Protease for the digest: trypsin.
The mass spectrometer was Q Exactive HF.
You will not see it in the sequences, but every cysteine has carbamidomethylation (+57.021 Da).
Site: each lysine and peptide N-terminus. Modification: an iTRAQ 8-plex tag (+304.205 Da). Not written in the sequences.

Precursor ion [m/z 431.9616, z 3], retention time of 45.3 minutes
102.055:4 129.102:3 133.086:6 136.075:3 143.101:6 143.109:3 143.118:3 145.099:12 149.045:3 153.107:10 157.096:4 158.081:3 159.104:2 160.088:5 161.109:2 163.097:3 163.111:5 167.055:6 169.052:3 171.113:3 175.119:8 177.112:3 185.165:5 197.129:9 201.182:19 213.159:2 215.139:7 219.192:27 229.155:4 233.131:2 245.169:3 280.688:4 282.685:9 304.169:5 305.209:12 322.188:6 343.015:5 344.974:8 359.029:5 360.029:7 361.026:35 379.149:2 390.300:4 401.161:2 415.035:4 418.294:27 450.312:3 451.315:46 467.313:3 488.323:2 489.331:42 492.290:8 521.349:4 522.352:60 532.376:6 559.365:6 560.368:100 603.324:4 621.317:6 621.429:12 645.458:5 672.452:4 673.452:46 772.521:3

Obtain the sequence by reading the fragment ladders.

Charge 3+ and m/z 431.9616 put the neutral mass of the precursor at 1292.863 Da.

b series, N-terminal end first, starting from the mass of a proton (1.007):
b1 418.294: +417.287 = L/I with the terminal +304.21
b2 489.331: +71.037 = A
b3 560.368: +71.037 = A
b4 673.452: +113.084 = L/I
b5 772.521: +99.069 = V
Subtract the last b ion from the whole peptide (MH+, less water): 503.34 = a gap that could be A + K(+304.21)

From these steps alone: LAALV{503.34}. Read L as L or I.

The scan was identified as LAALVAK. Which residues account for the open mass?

The gap of 503.34 is AK[iTRAQ8plex], calculated 503.337.
Its calculated mass is 1292.864 Da, and the precursor gives 1292.863.

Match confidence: 99%
Fragment assignments:
451.315: y1
522.352: y2
418.294: b1
489.331: b2
560.368: b3
673.452: b4
772.521: b5
390.300: a1
532.376: a3
645.458: a4
143.118: int VA-CO
171.113: int VA
185.165: int LV-CO
213.159: int LV
305.209: intact tag